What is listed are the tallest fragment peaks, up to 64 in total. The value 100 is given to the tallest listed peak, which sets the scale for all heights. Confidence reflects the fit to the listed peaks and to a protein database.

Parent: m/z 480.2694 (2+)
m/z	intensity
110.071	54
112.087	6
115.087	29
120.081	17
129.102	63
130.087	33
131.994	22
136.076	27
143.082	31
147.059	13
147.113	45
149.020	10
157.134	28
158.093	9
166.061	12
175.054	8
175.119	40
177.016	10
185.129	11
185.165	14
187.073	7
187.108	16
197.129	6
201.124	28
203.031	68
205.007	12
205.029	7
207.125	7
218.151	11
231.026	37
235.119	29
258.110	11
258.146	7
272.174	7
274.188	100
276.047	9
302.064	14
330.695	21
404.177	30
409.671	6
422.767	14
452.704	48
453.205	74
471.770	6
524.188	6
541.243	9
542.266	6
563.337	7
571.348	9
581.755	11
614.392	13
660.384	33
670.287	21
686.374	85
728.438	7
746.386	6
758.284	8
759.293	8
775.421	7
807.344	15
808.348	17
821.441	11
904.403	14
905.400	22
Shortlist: {"ALDPYKPR": "90%"}
PTMs: none; Calculated monoisotopic mass: 958.5236 Da; Error: +0.7 ppm; Bond coverage: 5 of 7; Organism: Homo sapiens; Observed mass: 958.524 Da; Order not shown by the fragments: A1-L2, Y5-K6
Annotation:
112.087,imm R-NH3
136.076,imm Y
157.134,a2
158.093,y1-NH3
175.119,y1
185.129,b2
272.174,y2
330.695,y5 2+
542.266,b5-H2O
563.337,y4
660.384,y5
775.421,y6

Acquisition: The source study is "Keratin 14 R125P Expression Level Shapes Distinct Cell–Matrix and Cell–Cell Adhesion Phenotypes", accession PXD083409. The specimen is from Homo sapiens. Experimental condition: material: integrin adhesion complexes from keratinocytes; time: 72 h culture; extract: DTBP-crosslinked integrin adhesion complex isolation, in-gel trypsin digestion. The enzyme used for digestion was trypsin. Instrument | Q Exactive HF.